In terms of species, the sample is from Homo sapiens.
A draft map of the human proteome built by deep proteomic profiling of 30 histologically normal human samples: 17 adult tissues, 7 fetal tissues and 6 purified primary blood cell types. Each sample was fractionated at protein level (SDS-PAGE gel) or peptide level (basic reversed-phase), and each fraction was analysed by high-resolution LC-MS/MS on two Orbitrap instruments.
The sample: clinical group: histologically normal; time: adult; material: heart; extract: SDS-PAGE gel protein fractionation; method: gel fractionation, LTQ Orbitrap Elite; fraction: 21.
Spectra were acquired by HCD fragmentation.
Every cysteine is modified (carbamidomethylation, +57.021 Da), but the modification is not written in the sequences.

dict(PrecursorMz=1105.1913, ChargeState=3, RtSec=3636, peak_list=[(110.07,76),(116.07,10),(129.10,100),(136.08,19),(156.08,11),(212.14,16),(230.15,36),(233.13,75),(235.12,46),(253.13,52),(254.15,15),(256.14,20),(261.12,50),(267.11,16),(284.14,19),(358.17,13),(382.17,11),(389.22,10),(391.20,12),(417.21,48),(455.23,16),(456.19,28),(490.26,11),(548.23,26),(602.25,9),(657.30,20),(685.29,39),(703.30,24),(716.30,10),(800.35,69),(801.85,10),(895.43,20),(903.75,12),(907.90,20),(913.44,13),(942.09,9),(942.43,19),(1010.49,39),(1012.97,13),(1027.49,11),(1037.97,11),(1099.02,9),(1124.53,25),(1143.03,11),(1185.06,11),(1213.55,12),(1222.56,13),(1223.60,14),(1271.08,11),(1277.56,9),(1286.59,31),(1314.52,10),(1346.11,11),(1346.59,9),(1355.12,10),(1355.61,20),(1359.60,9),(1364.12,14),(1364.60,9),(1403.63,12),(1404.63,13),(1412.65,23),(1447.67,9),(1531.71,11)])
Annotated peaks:
  110.07 immonium H
  116.07 y1
  136.08 immonium Y
  212.14 b2-H2O
  230.15 b2
  233.13 internal PY-CO
  235.12 y2-H2O
  253.13 y2
  256.14 internal PW-CO
  261.12 internal PY
  267.11 internal EH
  284.14 internal PW
  358.17 internal PYP
  382.17 y3
  389.22 internal KPY
  456.19 internal PWGD
  490.26 b4
  548.23 internal PTGYE
  602.25 y5
  685.29 y6-H2O
  703.30 y6
  716.30 internal PYPWGD
  800.35 y7
  895.43 y8-H2O
  913.44 y8
  1010.49 y9
  1099.02 y19^2
  1124.53 y10
  1185.06 y21^2
  1223.60 y11
  1271.08 y23^2
  1355.12 y24-H2O^2
  1355.61 b12
  1364.12 y24^2
  1403.63 y25-H2O^2
  1412.65 y25^2
Sequence: TKPYPWGDGN(+0.98)HTLFHNSHVNPLPTGYEHP, 85% or TKPYPWGDGNHTLFHN(+0.98)SHVNPLPTGYEHP, 15%
Same sequence; the site is what is uncertain.
Molecular formula: C152H209N41O44 | Monoisotopic mass: 3312.5377 Da | Error: +4.3 ppm | Protein match: Cytochrome c oxidase subunit 6A2, mitochondrial (COX6A2, Q02221) | Position in protein: 69-97 | Organism: Homo sapiens | Residues whose order the peaks leave open: T1-K2, P3-Y4, G7-D8, G9-N10, H11-T12, L13-H18, G25-Y26